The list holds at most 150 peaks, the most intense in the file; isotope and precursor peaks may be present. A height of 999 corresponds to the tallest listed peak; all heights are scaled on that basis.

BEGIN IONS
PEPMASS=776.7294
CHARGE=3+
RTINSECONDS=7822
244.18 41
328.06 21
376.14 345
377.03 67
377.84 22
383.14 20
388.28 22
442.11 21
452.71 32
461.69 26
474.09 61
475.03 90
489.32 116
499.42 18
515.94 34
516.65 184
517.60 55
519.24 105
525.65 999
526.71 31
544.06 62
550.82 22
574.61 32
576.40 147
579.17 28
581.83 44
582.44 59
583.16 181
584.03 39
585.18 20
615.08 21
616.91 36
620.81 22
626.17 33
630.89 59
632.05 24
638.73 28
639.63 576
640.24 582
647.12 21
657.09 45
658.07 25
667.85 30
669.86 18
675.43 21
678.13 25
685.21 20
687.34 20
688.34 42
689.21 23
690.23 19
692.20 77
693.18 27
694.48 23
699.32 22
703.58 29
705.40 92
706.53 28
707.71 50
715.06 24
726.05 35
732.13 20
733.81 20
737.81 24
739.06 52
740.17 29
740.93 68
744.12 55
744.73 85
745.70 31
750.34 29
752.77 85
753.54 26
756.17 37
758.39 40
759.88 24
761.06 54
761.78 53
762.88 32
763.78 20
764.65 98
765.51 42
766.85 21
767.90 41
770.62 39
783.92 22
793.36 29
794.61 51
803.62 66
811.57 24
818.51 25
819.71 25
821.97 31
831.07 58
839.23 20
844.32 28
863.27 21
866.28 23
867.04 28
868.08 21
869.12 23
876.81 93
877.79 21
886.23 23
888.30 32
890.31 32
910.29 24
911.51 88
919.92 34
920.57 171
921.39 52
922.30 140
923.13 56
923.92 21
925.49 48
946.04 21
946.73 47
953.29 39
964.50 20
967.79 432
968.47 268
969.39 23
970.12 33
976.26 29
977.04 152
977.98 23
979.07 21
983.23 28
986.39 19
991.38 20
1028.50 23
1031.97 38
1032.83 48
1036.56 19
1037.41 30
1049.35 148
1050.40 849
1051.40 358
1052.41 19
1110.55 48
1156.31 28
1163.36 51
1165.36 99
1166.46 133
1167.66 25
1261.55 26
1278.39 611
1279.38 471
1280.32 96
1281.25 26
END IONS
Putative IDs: {"[TMT6plex]-YADLTEDQ[Deamidated]LPSC[Carbamidomethyl]ESLK[TMT6plex]": "40%"}
Neutral mass: 2327.166 Da
What each peak is: [(376.14, "y1+"), (489.32, "y2+"), (576.40, "y3+"), (705.40, "y4+"), (1049.35, "y7+"), (525.65, "y7++"), (968.47, "y15++"), (579.17, "b3+"), (692.20, "b4+"), (793.36, "b5+"), (922.30, "b6+"), (1037.41, "b7+"), (519.24, "b7++"), (1166.46, "b8+"), (640.24, "b9++"), (876.81, "b13++"), (920.57, "b14++"), (977.04, "b15++"), (911.51, "b14-H2O++"), (377.03, "y1+ 13C"), (693.18, "b4+ 13C"), (706.53, "y4+ 13C"), (923.13, "b6+ 13C"), (1167.66, "b8+ 13C")]

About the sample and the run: The study covers Homo sapiens and Mus musculus. Conditions of this sample: material: hippocampus; tmt channels: Ubqln2 knockout and wild type littermates mixed; method: TMT10-plex SPS-MS3, Orbitrap Fusion; fraction: 11. The digestion used trypsin. Fragmentation was carried out by CID. Fragment masses are of low resolution, good to about 0.5 m/z.